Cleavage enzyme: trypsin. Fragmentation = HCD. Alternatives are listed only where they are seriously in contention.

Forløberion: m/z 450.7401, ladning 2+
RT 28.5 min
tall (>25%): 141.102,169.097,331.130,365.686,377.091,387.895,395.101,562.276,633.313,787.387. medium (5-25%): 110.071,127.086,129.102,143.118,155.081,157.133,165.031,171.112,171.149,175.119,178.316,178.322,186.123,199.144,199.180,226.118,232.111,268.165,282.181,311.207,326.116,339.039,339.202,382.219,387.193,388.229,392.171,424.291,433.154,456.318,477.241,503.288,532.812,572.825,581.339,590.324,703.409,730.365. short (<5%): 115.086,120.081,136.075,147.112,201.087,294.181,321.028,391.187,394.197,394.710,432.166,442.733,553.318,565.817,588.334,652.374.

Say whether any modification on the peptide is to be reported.
Yes, this peptide carries carbamidomethylation on C8.

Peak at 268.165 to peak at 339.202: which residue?
The observed gap, 71.037, agrees with the residue mass of alanine (A), 71.037.

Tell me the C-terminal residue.
Arginine, i.e. R.

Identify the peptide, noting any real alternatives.
LGPALGGC[Carbamidomethyl]R [99%]

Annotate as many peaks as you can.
{"y1": 175.12, "y3": 392.17, "y5": 562.28, "y6": 633.31, "y7": 730.37, "y7^2": 365.69, "y8": 787.39, "y8^2": 394.20, "b2": 171.11, "b3": 268.17, "b4": 339.20, "y4-17": 432.17, "a2": 143.12, "a4": 311.21, "GPA internal": 226.12, "PAL internal": 282.18}

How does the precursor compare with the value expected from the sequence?
The error is +1.0 ppm, given a calculated m/z of 450.7396.

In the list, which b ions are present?
b2, b3 and b4.